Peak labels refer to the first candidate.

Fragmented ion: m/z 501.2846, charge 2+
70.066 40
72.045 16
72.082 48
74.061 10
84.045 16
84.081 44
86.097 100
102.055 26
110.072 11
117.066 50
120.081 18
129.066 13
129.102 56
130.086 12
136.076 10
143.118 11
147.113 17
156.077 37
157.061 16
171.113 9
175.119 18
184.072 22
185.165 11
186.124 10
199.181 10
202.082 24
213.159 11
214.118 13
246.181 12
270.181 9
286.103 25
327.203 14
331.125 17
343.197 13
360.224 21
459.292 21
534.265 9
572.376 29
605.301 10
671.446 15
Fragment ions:
- imm V, 72.082
- imm E-H2O, 84.045
- imm K-NH3, 84.081
- imm L/I, 86.097
- imm E, 102.055
- a1, 117.066
- y1-H2O, 129.102
- y1-NH3, 130.086
- y1, 147.113
- b2-H2O, 184.072
- int VL-CO, 185.165
- int VN-CO, 186.124
- b2, 202.082
- int VL, 213.159
- int VN, 214.118
- y2, 246.181
- int LVN, 327.203
- b3, 331.125
- y3-NH3, 343.197
- y3, 360.224
- y4, 459.292
- y5, 572.376
- y6, 671.446
Top hit: [Carbamidomethyl]-SGEVLVNVK
Probability: 0.70

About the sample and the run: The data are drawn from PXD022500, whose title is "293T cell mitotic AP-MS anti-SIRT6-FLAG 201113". The sample originates from Homo sapiens. Conditions of this sample: strain: HEK293T; material: cells; treatment: paclitaxel (mitotic arrest); time: mitosis; medium: DMEM with 10% fetal bovine serum; extract: anti-FLAG immunoprecipitation, in-gel digest. For digestion, trypsin was used. Measured on Q Exactive HF (HCD).